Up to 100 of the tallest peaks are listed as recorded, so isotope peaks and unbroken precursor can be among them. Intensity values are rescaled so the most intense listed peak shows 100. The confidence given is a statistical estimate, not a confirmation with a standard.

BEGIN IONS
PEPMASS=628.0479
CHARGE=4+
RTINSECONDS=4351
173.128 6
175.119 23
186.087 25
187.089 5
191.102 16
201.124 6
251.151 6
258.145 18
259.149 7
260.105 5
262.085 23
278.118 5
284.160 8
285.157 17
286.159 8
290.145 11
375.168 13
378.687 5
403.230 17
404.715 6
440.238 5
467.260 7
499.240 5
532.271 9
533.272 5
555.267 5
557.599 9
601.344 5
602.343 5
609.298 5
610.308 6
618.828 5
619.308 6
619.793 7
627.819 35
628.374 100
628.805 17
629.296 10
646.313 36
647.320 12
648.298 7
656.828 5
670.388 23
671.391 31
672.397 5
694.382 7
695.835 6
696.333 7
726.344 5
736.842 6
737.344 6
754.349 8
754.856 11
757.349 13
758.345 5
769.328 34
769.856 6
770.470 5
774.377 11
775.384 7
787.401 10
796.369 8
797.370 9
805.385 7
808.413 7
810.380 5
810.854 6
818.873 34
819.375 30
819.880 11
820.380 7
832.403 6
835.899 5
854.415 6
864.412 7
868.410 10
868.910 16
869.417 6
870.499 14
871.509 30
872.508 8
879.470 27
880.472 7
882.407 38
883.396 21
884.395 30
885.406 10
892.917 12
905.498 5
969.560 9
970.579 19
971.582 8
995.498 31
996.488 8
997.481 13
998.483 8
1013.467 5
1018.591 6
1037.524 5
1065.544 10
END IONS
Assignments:
mz,ion
175.119,y1
290.145,y2
378.687,y6-18^2+
403.230,y3
532.271,y4
533.272,y4 M+1
646.313,y5
647.320,y5 M+1
754.349,b13^2+
754.856,b13^2+ M+1
757.349,y6-17
774.377,y6
775.384,y6 M+1
805.385,y13^2+
818.873,b14^2+
819.375,b14^2+ M+1
819.880,b14^2+ M+2
820.380,b14^2+ M+3
832.403,y14-17^2+
868.410,b15^2+
868.910,b15^2+ M+1
869.417,b15^2+ M+2
Assignment: GEKEQQEAIEHIDEVQNEIDR
Conf.: 99%
Modified residues: none
Precursor mass error: -4.1 ppm
Share of listed intensity explained: 24%
Backbone bonds with an ion: 9 of 20
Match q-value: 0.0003

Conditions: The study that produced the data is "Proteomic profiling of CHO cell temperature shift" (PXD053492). Sample origin: Cricetulus griseus. The sample: strain: CHO-K1 (monoclonal antibody producing); material: cells; medium: SFM-II; treatment: temperature shift to 31 °C. Digested with trypsin. Note that the data were acquired on Orbitrap Eclipse with HCD fragmentation.